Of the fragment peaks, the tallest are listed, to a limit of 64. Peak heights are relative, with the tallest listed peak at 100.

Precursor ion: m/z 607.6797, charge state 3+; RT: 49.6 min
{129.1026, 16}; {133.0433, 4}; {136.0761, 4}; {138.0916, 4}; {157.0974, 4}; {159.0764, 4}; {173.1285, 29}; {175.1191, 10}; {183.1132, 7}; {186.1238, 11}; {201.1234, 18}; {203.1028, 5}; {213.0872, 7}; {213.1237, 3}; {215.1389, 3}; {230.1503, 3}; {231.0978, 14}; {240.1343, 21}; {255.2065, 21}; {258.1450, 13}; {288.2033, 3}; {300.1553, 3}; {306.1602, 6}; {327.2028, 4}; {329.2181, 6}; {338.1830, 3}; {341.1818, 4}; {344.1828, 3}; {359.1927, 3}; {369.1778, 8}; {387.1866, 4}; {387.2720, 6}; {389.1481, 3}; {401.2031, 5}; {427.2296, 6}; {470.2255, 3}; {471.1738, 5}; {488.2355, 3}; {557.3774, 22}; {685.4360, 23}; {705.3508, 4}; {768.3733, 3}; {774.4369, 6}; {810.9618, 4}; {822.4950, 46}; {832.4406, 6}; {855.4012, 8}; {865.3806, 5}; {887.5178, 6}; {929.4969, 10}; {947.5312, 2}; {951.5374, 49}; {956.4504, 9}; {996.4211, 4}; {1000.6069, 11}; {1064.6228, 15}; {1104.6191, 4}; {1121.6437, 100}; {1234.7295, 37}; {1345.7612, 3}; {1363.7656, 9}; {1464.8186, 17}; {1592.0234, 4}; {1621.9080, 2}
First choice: VTGVTEIGIEHQGLVIR
Conf.: 0.99
PTMs: none | Calculated mass: 1820.0156 Da | Share of listed intensity explained: 74% | Cleavages seen: 14 of 16 | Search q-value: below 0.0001 | Protein: Coatomer subunit alpha (A0A5K4F234) | Residues: 1286-1302 | Species: Schistosoma mansoni | Neutral mass: 1820.017 Da
Assigned peaks:
| m/z | ion |
|---|---|
| 175.1191 | y1 +R |
| 288.2033 | y2 +I |
| 387.2720 | y3 +V |
| 557.3774 | y5 +GL |
| 685.4360 | y6 +Q |
| 822.4950 | y7 +H |
| 951.5374 | y8 +E |
| 1064.6228 | y9 +I |
| 1121.6437 | y10 +G |
| 1234.7295 | y11 +I |
| 1363.7656 | y12 +E |
| 1464.8186 | y13 +T |
| 810.9618 | y15++ +GV |
| 201.1234 | b2 +VT |
| 258.1450 | b3 +G |
| 1104.6191 | y10-NH3 |
| 1345.7612 | y12-H2O |
| 183.1132 | b2-H2O |
| 240.1343 | b3-H2O |
| 173.1285 | a2 |
| 230.1503 | a3 |
| 129.1026 | internal GV-CO |
| 157.0974 | internal GV |
| 159.0764 | internal TG |
| 203.1028 | internal TE-CO |
| 213.0872 | internal TE-H2O |
| 231.0978 | internal TE |
| 300.1553 | internal EIG |
| 344.1828 | internal TEI |
| 359.1927 | internal TGVT |
| 387.1866 | internal GVTE |
| 401.2031 | internal TEIG |
Likely also present: SIHHMVC[Carbamidomethyl]MC[Carbamidomethyl]LDIPDEEIKAK (4+, m/z 607.29): b3 338.1830, b6 705.3508, y7 832.4406, b7 865.3806, y8 929.4969, b8 996.4211

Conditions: Taxon: Schistosoma mansoni. Sample conditions: material: esophageal fragment; time: adult, 45 days after mouse infection. The proteins were cleaved with trypsin.